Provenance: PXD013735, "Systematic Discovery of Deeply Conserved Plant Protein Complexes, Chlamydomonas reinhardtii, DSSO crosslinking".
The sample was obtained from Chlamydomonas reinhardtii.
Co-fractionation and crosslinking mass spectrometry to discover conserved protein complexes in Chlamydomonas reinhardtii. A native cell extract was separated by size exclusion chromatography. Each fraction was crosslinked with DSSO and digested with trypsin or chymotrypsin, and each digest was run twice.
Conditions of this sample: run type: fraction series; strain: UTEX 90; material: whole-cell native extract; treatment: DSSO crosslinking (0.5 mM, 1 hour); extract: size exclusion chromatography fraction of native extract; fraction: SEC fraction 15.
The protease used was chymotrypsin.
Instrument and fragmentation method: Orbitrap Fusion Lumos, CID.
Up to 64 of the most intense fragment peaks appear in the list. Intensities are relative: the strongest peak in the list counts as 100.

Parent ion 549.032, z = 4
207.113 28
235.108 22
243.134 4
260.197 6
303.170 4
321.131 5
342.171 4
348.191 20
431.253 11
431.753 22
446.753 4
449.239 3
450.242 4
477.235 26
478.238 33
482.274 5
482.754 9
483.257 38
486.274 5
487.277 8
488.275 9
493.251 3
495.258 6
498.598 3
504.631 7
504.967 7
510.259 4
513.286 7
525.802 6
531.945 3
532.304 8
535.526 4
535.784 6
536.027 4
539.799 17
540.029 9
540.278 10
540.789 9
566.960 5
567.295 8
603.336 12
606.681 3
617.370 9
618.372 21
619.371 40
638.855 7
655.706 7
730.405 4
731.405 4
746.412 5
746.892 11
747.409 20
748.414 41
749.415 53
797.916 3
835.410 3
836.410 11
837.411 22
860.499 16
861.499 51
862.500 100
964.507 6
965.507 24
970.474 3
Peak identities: y4+ (495.258) | y8++ (446.753) | y9++ (482.274) | y11++ (603.336) | y12++ (638.855) | y14++ (746.892) | y15+++ (531.945) | b14+++ (510.259) | b16+++ (566.960) | b6-H2O++ (342.171) | b16+++ isotope (567.295)
Ranking:
1) EKENVTSEALEAARVAANKY: 90%
Mods: none | Chemical formula: C93H153N27O34 | Calculated monoisotopic mass: 2192.1073 Da | Explained intensity: 8% | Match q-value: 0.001 | Neutral mass: 2192.099 Da